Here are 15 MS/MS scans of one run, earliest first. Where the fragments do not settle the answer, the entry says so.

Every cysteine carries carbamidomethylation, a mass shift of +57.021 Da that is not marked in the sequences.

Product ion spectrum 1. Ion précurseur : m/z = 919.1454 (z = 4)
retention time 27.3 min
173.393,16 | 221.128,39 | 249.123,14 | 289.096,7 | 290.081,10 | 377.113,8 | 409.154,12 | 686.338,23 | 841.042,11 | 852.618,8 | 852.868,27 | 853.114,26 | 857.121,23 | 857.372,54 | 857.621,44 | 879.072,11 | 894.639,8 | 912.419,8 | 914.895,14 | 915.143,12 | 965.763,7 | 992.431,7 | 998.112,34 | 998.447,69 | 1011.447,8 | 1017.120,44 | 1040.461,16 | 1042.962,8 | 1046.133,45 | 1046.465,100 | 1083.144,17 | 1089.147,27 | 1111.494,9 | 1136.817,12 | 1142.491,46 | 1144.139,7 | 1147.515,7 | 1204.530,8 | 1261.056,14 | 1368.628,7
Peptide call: TFCQ[Deamidated]SGPCTINNAHNTESFTFYTGNHPHNYR
Assignment confidence: very low, 35%
Could also be: TFCQSGPCTINN[Deamidated]AHNTESFTFYTGNHPHNYR - very low, 30%; TFCQSGPCTIN[Deamidated]NAHNTESFTFYTGNHPHNYR - very low, 5%; TFCQSGPCTINNAHN[Deamidated]TESFTFYTGNHPHNYR - very low, 5%
Assignments for the first candidate: y5 686.34 | y17^2+ 1042.96 | y18^2+ 1111.49 | y21^2+ 1261.06 | y21^3+ 841.04 | y23^3+ 912.42 | y24^3+ 965.76 | y25^3+ 998.11 | y26^3+ 1017.12 | y27^3+ 1046.13 | y28^3+ 1089.15 | y29^3+ 1142.49 | y29^4+ 857.12 | b2 249.12 | b3 409.15 | a2 221.13 | parent-NH3^4+ 914.90 | internal CQ[Deamidated] 290.08 | internal CQ[Deamidated]S 377.11 | y29^4+ iso1 857.37 | y29^4+ iso2 857.62 | parent-NH3^4+ iso1 915.14 | y25^3+ iso1 998.45 | y27^3+ iso1 1046.47

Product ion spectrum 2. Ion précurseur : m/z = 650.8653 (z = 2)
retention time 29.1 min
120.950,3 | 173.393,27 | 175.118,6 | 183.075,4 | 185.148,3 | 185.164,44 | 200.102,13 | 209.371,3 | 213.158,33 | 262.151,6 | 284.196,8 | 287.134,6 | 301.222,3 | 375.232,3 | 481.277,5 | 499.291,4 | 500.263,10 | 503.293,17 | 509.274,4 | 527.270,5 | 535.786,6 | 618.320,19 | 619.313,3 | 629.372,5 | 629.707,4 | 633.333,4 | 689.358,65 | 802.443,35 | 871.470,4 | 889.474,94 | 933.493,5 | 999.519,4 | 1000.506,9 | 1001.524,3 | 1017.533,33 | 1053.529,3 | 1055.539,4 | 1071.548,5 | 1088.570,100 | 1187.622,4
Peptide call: LVAQSIADQISR
Assignment confidence: high, 99%
Assignments: y1 175.12 | y2 262.15 | y3 375.23 | y4 503.29 | y5 618.32 | y6 689.36 | y7 802.44 | y8 889.47 | y9 1017.53 | y9^2+ 509.27 | y10 1088.57 | y11 1187.62 | b2 213.16 | b3 284.20 | b5 499.29 | y8-H2O 871.47 | y9-H2O 999.52 | y9-NH3 1000.51 | y9-H2O^2+ 500.26 | y10-NH3 1071.55 | y10-H2O^2+ 535.79 | b5-H2O 481.28 | a2 185.16 | internal AQ 200.10 | internal AQS 287.13

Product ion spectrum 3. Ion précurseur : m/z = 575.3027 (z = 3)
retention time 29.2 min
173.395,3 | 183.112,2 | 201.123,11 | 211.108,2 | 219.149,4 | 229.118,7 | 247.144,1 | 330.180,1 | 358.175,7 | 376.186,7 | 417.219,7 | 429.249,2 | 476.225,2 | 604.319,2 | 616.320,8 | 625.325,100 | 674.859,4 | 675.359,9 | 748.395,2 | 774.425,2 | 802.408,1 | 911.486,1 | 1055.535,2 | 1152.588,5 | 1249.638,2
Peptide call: no confident match

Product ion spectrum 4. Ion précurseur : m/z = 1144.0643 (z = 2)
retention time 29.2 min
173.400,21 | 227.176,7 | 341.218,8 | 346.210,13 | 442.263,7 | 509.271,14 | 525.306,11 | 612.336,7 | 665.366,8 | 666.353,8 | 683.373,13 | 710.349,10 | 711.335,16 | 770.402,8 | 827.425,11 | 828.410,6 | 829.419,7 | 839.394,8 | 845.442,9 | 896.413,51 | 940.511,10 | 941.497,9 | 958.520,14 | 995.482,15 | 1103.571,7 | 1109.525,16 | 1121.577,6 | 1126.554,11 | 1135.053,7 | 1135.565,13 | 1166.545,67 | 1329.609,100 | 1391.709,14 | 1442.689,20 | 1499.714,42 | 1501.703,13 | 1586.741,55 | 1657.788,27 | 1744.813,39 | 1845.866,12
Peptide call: IINTTSASGIYGNVGQSN[Deamidated]YGAAK
Assignment confidence: medium, 70%
Could also be: IINTTSASGIYGNVGQ[Deamidated]SNYGAAK - very low, 25%
Assignments for the first candidate: y4 346.21 | y5 509.27 | y7 711.34 | y8 839.39 | y9 896.41 | y10 995.48 | y11 1109.53 | y12 1166.55 | y13 1329.61 | y14 1442.69 | y15 1499.71 | y16 1586.74 | y17 1657.79 | y18 1744.81 | y19 1845.87 | b2 227.18 | b3 341.22 | b4 442.26 | b9 845.44 | b10 958.52 | b11 1121.58 | b14 1391.71 | b5-H2O 525.31 | b6-H2O 612.34 | b7-H2O 683.37 | b8-H2O 770.40 | b9-H2O 827.43 | b9-NH3 828.41 | b10-H2O 940.51 | b10-NH3 941.50 | b11-H2O 1103.57 | parent-H2O^2+ 1135.05 | parent-NH3^2+ 1135.57 | b9-NH3 iso1 829.42

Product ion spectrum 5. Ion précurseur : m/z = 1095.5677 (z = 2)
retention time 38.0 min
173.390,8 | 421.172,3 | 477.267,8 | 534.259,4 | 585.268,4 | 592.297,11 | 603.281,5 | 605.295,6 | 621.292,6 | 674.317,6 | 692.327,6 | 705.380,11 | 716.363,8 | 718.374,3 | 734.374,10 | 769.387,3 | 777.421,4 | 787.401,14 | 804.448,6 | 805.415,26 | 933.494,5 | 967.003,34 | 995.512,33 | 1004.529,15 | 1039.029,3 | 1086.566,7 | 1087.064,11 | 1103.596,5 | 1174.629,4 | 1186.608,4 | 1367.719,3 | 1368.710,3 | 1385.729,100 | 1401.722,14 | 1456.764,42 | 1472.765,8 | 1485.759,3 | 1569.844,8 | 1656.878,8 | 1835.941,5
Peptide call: LSGP[Oxidation]YSLAPNAVAEVIDTQTK
Assignment confidence: low, 60%
Assignments: y4 477.27 | y5 592.30 | y6 705.38 | y7 804.45 | y8 933.49 | y9 1004.53 | y10 1103.60 | y11 1174.63 | y13 1385.73 | y14 1456.76 | y15 1569.84 | y16 1656.88 | y18^2+ 967.00 | y19^2+ 995.51 | y20^2+ 1039.03 | b5 534.26 | b6 621.29 | b7 734.37 | b8 805.42 | b12 1186.61 | b15 1485.76 | y13-H2O 1367.72 | y13-NH3 1368.71 | b6-H2O 603.28 | b7-H2O 716.36 | b8-H2O 787.40 | a8 777.42 | parent-H2O^2+ 1086.57 | parent-NH3^2+ 1087.06 | internal SGP[Oxidation]Y 421.17

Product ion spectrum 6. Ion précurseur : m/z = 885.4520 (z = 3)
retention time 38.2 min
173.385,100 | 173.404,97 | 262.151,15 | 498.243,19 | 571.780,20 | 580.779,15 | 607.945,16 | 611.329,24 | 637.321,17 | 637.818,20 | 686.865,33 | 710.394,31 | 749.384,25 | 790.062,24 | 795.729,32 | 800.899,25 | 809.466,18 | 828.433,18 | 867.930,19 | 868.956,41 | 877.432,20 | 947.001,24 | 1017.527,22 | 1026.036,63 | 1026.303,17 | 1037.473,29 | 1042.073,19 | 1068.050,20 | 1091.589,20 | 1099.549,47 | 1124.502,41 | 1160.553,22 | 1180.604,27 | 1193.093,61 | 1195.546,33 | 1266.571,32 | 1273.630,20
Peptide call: VAVWM[Oxidation]GTGVGGLESLENQVVIGHER at M+1
Assignment confidence: fairly high, 90%
Assignments: y4 498.24 | y5 611.33 | y6 710.39 | y7 809.47 | y10 1180.60 | y16^2+ 868.96 | y18^2+ 947.00 | y20^2+ 1026.04 | y21^2+ 1099.55 | b13 1273.63 | y20-NH3^2+ 1017.53

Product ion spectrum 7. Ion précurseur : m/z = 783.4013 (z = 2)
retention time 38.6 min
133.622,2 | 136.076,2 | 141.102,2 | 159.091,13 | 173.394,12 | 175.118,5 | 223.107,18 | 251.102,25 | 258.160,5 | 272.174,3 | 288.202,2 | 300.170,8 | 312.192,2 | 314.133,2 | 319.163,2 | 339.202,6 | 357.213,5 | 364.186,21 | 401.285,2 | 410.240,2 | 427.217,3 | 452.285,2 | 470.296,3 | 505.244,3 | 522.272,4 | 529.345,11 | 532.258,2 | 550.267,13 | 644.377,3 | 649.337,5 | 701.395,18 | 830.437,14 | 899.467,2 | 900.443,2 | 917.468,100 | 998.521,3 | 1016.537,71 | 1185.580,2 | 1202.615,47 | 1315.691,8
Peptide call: SYLWVSEGDQLLR
Assignment confidence: high, 99%
Assignments: y1 175.12 | y2 288.20 | y3 401.29 | y4 529.35 | y5 644.38 | y6 701.40 | y7 830.44 | y8 917.47 | y9 1016.54 | y10 1202.62 | y11 1315.69 | b2 251.10 | b3 364.19 | b4 550.27 | b5 649.34 | y8-NH3 900.44 | y9-H2O 998.52 | y10-NH3 1185.58 | b4-H2O 532.26 | a2 223.11 | a4 522.27 | internal LW-CO 272.17 | internal LW 300.17 | Y immonium 136.08 | W immonium 159.09

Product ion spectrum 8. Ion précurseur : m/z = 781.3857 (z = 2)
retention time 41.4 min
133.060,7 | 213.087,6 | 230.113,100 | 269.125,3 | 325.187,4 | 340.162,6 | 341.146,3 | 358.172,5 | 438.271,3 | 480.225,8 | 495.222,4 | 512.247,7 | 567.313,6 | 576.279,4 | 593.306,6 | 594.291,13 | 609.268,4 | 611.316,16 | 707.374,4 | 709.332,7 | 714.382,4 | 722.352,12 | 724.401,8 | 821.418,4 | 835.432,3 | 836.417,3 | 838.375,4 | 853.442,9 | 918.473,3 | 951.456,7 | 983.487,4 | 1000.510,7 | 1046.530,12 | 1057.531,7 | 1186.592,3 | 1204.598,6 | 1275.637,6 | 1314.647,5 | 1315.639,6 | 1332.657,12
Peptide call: ATNPGAVLEFGFQPN
Assignment confidence: high, 99%
Assignments: y1 133.06 | y2 230.11 | y3 358.17 | y6 709.33 | y7 838.38 | y8 951.46 | y12 1275.64 | b6 512.25 | b7 611.32 | b8 724.40 | b9 853.44 | b10 1000.51 | b11 1057.53 | b12 1204.60 | b13 1332.66 | y2-NH3 213.09 | y3-H2O 340.16 | y3-NH3 341.15 | b3-H2O 269.13 | b6-NH3 495.22 | b7-H2O 593.31 | b7-NH3 594.29 | b8-NH3 707.37 | b9-H2O 835.43 | b9-NH3 836.42 | b10-NH3 983.49 | b12-H2O 1186.59 | b13-H2O 1314.65 | b13-NH3 1315.64 | internal PGAV 325.19 | internal PGAVL 438.27 | internal FGFQ 480.23 | internal PGAVLE 567.31

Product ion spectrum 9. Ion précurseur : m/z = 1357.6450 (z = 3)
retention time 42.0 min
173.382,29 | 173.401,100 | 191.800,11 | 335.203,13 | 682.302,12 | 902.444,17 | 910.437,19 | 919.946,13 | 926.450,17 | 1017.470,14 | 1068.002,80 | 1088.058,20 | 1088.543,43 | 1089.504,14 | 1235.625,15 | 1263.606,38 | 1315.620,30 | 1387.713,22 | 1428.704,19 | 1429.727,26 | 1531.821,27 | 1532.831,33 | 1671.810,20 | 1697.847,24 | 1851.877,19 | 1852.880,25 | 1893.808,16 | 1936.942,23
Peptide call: KAIMDAASGGYGLIDGTDTVPADPYYLNLANEYSYN[Deamidated]VK
Assignment confidence: very low, 25%
Could also be: KAIMDAASGGYGLIDGTDTVPADPYYLNLAN[Deamidated]EYSYNVK - very low, 25%
Assignments for the first candidate: y8 1017.47 | y11 1315.62 | y12 1428.70 | y15 1851.88 | y15^2+ 926.45 | y18^2+ 1068.00 | b10 902.44 | b13 1235.63 | b20 1936.94 | b19-H2O^2+ 910.44 | y15 iso1 1852.88

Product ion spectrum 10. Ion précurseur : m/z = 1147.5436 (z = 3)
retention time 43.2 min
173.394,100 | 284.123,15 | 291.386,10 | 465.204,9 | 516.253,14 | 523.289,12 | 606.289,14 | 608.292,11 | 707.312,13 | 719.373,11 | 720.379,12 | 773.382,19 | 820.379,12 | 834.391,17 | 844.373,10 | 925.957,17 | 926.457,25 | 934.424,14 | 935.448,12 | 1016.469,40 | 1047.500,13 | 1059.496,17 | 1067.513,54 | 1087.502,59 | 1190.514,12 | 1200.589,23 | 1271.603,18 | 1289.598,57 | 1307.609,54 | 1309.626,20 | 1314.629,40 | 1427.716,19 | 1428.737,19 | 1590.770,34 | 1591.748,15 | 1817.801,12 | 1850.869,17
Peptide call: ASGGYGLIDGTDTVPADPYYLNLANEYSYNVK
Assignment confidence: fairly high, 90%
Assignments: y4 523.29 | y6 773.38 | y8 1016.47 | y9 1087.50 | y10 1200.59 | y11 1314.63 | y12 1427.72 | y13 1590.77 | y15^2+ 925.96 | y18^2+ 1067.51 | b7 606.29 | b8 719.37 | b9 834.39 | b14 1307.61 | b19 1850.87 | b13-H2O 1190.51 | b14-H2O 1289.60 | internal PAD 284.12 | y15^2+ iso1 926.46

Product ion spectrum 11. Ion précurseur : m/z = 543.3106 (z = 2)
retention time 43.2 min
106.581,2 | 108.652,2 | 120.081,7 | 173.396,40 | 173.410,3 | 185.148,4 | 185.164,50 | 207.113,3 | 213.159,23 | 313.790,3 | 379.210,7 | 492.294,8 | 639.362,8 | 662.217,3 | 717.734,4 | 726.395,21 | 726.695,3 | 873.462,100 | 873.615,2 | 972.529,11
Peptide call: IVFSFLGFR
Assignment confidence: high, 99%
Assignments: y3 379.21 | y4 492.29 | y5 639.36 | y6 726.40 | y7 873.46 | y8 972.53 | b2 213.16 | a2 185.16 | F immonium 120.08

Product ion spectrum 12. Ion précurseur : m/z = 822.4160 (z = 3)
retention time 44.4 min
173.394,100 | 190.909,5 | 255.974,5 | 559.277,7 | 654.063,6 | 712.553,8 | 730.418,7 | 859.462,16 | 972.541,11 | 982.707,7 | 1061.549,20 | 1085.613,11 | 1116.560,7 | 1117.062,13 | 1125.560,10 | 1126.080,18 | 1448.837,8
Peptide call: SQQDN[Deamidated]EQWHLLILEELIAER
Assignment confidence: medium, 70%
Could also be: SQQDNEQ[Deamidated]WHLLILEELIAER - very low, 15%
Assignments for the first candidate: y6 730.42 | y7 859.46 | y8 972.54 | y9 1085.61 | y12 1448.84 | y17^2+ 1061.55 | y18^2+ 1125.56 | y18-H2O^2+ 1116.56 | y18-NH3^2+ 1117.06

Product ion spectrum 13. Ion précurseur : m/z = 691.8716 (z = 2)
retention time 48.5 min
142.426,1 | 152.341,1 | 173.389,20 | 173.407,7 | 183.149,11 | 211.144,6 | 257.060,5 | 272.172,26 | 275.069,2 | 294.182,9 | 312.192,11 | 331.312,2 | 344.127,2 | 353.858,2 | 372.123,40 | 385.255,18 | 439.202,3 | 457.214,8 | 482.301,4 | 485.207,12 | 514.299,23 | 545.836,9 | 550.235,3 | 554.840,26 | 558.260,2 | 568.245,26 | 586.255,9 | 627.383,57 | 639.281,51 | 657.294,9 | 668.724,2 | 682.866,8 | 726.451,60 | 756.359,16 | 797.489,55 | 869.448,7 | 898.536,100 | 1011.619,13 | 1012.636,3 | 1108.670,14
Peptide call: [Formyl]-MDPITAVIEIPR
Assignment confidence: fairly high, 90%
Assignments: y2 272.17 | y3 385.26 | y4 514.30 | y5 627.38 | y6 726.45 | y7 797.49 | y8 898.54 | y9 1011.62 | y10 1108.67 | y10^2+ 554.84 | b2 275.07 | b3 372.12 | b4 485.21 | b5 586.26 | b6 657.29 | b7 756.36 | b8 869.45 | y10-H2O^2+ 545.84 | b2-H2O 257.06 | b5-H2O 568.25 | b6-H2O 639.28 | a3 344.13 | a4 457.21 | a5 558.26 | parent-H2O^2+ 682.87 | internal PI-CO 183.15 | internal PI 211.14 | internal PIT-H2O 294.18 | internal PIT 312.19 | internal PITAV 482.30

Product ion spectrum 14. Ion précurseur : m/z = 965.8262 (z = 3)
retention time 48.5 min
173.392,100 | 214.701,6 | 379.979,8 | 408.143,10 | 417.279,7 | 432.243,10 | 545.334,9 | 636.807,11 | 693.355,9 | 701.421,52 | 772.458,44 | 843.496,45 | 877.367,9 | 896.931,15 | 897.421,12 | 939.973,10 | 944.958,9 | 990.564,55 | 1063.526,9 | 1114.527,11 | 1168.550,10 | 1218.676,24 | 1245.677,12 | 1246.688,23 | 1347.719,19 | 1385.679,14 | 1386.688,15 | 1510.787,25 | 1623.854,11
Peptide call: SLKN[Deamidated]GADGLN[Deamidated]AATGIYEDLFAAGVIDAVK
Assignment confidence: medium, 75%
Assignments: y4 432.24 | y5 545.33 | y7 701.42 | y8 772.46 | y9 843.50 | y10 990.56 | y12 1218.68 | y13 1347.72 | y14 1510.79 | y15 1623.85 | b12 1114.53 | b14^2+ 636.81 | b15 1385.68 | b15^2+ 693.36 | b18^2+ 896.93 | b19-NH3^2+ 944.96 | internal YED 408.14 | b15 iso1 1386.69

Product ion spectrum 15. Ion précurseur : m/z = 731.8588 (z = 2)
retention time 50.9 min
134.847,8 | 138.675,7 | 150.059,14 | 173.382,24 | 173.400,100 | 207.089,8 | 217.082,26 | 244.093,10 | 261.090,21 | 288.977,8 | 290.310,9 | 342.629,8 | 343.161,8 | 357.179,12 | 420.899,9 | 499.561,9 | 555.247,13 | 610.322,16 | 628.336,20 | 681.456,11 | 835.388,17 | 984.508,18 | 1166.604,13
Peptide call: ADVQTLLDQISEM
Assignment confidence: fairly high, 85%
Assignments: y1 150.06 | y7 835.39 | b6 628.34 | b9 984.51 | y2-H2O 261.09 | b6-H2O 610.32 | b11-H2O 1166.60 | internal DVQ 343.16 | internal LDQ 357.18

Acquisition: Source organism: Ferrimicrobium acidiphilum DSM 19497. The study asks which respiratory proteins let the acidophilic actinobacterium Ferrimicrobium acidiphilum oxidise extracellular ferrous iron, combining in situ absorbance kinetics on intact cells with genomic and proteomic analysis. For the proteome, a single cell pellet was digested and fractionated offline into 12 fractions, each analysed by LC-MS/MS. Sample conditions: run type: fraction series; strain: DSM 19497; material: cells; fraction: basic reverse phase fraction 11. Digestion of the proteins employed trypsin. Instrument: Orbitrap Fusion, HCD.